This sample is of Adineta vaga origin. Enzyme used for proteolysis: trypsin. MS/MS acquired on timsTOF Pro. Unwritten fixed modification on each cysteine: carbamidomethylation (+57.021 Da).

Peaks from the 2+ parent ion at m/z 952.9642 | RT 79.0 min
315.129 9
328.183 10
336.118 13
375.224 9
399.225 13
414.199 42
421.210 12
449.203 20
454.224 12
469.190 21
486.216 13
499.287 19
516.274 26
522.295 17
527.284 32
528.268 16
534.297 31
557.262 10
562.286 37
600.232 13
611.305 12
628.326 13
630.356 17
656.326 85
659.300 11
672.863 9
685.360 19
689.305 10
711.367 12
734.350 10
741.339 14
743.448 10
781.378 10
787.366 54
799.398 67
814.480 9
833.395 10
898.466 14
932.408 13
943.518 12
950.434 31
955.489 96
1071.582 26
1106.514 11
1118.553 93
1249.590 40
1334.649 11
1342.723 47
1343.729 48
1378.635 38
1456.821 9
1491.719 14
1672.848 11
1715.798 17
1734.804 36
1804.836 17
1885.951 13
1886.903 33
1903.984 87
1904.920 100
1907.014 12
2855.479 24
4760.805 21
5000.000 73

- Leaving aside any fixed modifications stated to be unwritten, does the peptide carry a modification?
  Modifications to report: none.

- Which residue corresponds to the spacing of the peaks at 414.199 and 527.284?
  For a gap of 113.085, the match is leucine or isoleucine (L/I), with residue mass 113.084.

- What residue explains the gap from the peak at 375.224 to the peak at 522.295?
  Taking the difference yields 147.071, in agreement with phenylalanine (F), residue mass 147.068.

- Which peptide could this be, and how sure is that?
  VAQDLEMYGVNYFDIK, probability 99%

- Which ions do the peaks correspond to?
  375.224,y3
522.295,y4
685.360,y5
799.398,y6
898.466,y7
955.489,y8
1118.553,y9
1249.590,y10
1378.635,y11
1491.719,y12
1734.804,y14
414.199,b4
527.284,b5
656.326,b6
787.366,b7
950.434,b8
1106.514,b10
499.287,a5
1904.920,precursor
315.129,int. AQD
486.216,int. QDLE

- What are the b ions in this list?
  b4, b5, b6, b7, b8 and b10.